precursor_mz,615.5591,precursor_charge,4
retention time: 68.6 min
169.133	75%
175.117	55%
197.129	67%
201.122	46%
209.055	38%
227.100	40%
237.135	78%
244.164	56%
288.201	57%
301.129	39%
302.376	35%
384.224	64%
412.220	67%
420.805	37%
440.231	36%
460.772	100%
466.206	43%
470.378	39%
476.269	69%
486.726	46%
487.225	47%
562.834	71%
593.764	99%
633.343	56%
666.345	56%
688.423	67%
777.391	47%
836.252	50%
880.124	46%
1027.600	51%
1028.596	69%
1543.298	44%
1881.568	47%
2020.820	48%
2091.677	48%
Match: VHAGPHVC(cam)GGMTMPPEIIVSEIK, 0.90
Mods: carbamidomethylation on C8 | Chemical formula: C107H175N29O31S3 | Error: -4.0 ppm | Protein: Pyruvate:ferredoxin oxidoreductase alpha subunit (porA, A0A0K2G8Q9) | Protein positions: 366-388 | Organism: Nitrospira moscoviensis | Neutral mass: 2458.207 Da
Assigned peaks: [(476.269, "y4"), (688.423, "y6"), (1027.600, "y9"), (562.834, "y10(2+)"), (237.135, "b2"), (486.726, "b10(2+)"), (593.764, "b12-H2O(2+)"), (487.225, "b10(2+) 13C")]

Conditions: The sample was prepared from Nitrospira moscoviensis. Recorded for this sample: run type: fraction series; strain: M-1; genome: NZ_CP011801.1; material: cells; medium: NOB mineral salts medium with nitrite; setting: membrane bioreactor, steady state; extract: soluble protein fraction, high pH reversed-phase fractionated; fraction: high pH fraction 8. The protein sample was treated with trypsin for digestion. These spectra were measured on Q Exactive.